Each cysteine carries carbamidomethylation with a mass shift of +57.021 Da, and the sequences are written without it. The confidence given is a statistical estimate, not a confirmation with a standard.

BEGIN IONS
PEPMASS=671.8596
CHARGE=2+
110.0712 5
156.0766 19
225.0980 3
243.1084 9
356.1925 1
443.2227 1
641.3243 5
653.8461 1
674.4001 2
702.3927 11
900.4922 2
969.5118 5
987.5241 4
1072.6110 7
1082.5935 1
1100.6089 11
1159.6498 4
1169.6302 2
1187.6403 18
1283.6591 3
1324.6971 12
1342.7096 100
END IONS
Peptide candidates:
1. RPSYVVPTSLSH	90%
Molecular formula: C60H95N17O18
Error: +0.4 ppm
Bond coverage: 5 of 11
Protein: Ubiquitin carboxyl-terminal hydrolase 20 (USP20, Q9Y2K6)
Protein positions: 204-215
Protein's organism: Homo sapiens
Observed mass: 1341.705 Da
Peptide ends: one end was not made by the enzyme
Fragment assignments: 110.0712 -> H immonium; 156.0766 -> y1; 225.0980 -> y2-18; 243.1084 -> y2; 356.1925 -> y3; 443.2227 -> y4; 641.3243 -> y6; 674.4001 -> a6; 702.3927 -> b6; 900.4922 -> b8; 969.5118 -> b9-18; 987.5241 -> b9; 1072.6110 -> a10; 1082.5935 -> b10-18; 1100.6089 -> b10; 1159.6498 -> a11; 1169.6302 -> b11-18; 1187.6403 -> b11; 1342.7096 -> prec

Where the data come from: Taxonomy: Homo sapiens. Recorded for this sample: material: cell lysate immunoprecipitate; genotype: USP20-Flag overexpression; treatment: anti-Flag (USP20-Flag) pull-down. Proteolysis: trypsin. Spectra from Orbitrap Exploris 480. Processing: isotope clusters collapsed and converted to charge 1; other peaks left as measured.